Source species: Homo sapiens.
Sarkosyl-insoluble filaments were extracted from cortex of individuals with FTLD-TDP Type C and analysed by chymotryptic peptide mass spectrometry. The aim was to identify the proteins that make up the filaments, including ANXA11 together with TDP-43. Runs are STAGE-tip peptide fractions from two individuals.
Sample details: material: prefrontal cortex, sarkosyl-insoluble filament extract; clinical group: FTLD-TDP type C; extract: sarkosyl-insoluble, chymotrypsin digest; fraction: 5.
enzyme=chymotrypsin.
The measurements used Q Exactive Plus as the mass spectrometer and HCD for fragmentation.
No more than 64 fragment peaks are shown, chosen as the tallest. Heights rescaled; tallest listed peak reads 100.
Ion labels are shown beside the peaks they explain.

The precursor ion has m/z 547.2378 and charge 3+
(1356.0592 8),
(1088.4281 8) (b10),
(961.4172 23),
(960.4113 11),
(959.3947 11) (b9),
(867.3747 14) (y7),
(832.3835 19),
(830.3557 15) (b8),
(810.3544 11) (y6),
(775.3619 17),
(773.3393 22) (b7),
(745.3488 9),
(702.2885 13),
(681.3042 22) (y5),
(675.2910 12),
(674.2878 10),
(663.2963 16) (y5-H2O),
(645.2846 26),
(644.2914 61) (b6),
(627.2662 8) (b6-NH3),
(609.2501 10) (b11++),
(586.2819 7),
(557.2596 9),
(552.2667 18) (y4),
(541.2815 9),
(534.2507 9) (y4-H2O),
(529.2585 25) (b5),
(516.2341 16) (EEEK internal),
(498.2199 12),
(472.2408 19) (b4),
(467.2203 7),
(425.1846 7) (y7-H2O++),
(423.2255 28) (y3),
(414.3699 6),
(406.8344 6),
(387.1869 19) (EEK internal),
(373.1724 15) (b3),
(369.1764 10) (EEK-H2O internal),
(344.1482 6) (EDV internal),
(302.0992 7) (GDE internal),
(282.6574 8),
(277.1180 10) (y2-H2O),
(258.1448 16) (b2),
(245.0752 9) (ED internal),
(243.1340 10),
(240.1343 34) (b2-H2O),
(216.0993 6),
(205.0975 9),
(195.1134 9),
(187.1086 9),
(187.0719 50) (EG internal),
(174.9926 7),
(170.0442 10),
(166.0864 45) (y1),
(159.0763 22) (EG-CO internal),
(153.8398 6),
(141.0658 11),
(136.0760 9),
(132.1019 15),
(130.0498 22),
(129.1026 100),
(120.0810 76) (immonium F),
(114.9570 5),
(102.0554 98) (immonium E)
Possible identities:
1. KEDVGDEGEEEKEF (prob. 0.99)
Modified residues: none | Monoisotopic mass: 1638.6897 Da | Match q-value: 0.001 | Source protein: Cytoplasmic dynein 1 heavy chain 1 (DYNC1H1, Q14204) | Location: 85-98 | Organism: Homo sapiens | Precursor neutral mass: 1638.692 Da